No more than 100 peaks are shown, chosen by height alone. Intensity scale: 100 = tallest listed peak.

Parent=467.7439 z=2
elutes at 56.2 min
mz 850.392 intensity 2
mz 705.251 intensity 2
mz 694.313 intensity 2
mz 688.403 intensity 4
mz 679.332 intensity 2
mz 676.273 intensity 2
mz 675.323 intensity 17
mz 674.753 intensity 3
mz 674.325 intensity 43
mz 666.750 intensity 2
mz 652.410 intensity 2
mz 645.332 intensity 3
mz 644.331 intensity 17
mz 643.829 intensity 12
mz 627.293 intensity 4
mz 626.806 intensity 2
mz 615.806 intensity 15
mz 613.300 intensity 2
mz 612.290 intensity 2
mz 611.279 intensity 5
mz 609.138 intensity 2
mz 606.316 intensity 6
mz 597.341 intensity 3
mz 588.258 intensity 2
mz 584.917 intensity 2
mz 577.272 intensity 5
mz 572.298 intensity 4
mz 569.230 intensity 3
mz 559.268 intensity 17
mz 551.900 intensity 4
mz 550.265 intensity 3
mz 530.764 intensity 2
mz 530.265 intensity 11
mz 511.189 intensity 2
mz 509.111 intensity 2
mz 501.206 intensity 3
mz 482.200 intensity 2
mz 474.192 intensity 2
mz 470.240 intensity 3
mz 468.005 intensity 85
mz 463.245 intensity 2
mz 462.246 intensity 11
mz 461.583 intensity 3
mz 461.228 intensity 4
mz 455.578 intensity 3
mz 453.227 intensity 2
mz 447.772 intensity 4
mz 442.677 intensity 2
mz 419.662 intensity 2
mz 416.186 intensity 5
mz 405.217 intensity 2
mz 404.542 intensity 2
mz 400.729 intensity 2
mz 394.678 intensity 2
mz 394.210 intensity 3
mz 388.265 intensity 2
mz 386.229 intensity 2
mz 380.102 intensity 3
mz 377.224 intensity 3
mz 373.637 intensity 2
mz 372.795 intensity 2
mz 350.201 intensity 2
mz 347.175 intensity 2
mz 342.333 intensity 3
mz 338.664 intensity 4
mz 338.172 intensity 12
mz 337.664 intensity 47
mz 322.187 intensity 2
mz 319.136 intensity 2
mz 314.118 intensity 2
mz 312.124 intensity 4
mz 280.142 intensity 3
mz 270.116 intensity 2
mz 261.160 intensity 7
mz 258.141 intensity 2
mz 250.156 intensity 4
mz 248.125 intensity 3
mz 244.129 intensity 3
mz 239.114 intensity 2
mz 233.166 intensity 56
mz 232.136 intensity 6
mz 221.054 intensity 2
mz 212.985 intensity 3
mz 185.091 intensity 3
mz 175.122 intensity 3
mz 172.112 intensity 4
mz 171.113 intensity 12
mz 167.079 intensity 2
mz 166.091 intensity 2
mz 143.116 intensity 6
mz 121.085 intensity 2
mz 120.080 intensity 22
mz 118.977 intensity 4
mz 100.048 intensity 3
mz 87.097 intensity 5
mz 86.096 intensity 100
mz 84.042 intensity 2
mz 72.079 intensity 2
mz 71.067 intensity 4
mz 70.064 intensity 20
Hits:
1. FLPDTWR (confidence 90%)
Monoisotopic mass: 933.4709 Da | Error: +2.6 ppm | Matched intensity: 49% | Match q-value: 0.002 | Protein match: SDR family oxidoreductase (yusZ4, I3R2E7) | Position in protein: 264-270 | Species: Haloferax mediterranei | Order not fixed by the main ion series: T5-W6
Peaks accounted for:
  175.122 y_1
  462.246 y_3
  577.272 y_4
  674.325 y_5
  337.664 y_5²⁺
  394.210 y_6²⁺
  261.160 b_2
  559.268 y_4-H2O
  233.166 a_2
  70.064 Imm-P
  86.096 Imm-L/I
  120.080 Imm-F
  71.067 Imm-P iso1
  121.085 Imm-F iso1
  463.245 y_3 iso1
  675.323 y_5 iso1

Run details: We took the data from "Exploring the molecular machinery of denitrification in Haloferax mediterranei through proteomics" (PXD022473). The sample was prepared from Haloferax mediterranei ATCC 33500. Sample conditions: strain: R-4 (ATCC 33500); material: membrane fraction (detergent micelles); genotype: wild type; treatment: anaerobic with 50 mM nitrate (denitrifying); time: 6 days anaerobic incubation; medium: 20% salt water with 0.5% yeast extract; extract: Triton X-100 solubilised membrane proteins; method: reversed-phase peptide LC, positive ESI QTOF, Auto MS/MS. The digest was prepared with trypsin. Peptide fragmentation: CID.